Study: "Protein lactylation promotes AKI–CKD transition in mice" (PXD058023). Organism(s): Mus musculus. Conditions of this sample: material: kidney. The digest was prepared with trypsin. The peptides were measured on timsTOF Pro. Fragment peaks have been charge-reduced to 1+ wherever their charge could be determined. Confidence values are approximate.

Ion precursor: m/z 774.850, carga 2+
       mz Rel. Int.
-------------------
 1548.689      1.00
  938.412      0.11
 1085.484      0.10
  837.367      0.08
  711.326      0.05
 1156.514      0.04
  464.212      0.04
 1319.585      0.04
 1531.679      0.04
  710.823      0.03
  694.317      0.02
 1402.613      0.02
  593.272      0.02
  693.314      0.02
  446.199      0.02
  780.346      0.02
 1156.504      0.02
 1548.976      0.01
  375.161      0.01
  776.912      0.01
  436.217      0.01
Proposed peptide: GATYAFTGSHYW(+31.99)R
Confidence in the match: 0.85
Explained intensity: 95% | Source protein: Hemopexin (Hpx, Q91X72) | Position in protein: 270-282 | Organism: Mus musculus | Order not fixed by the main ion series: G1-A2, H10-Y11, W12-R13
Interpreted peaks: 436.217 [a5]; 446.199 [b5-H2O]; 464.212 [b5]; 593.272 [b6-H2O]; 693.314 [y4]; 694.317 [b7-H2O]; 710.823 [y11++]; 711.326 [y11++ 13C]; 780.346 [y5]; 837.367 [y6]; 938.412 [y7]; 1085.484 [y8]; 1156.504 [b11]; 1156.514 [y9]; 1319.585 [y10]; 1402.613 [y11-H2O]; 1548.689 [p]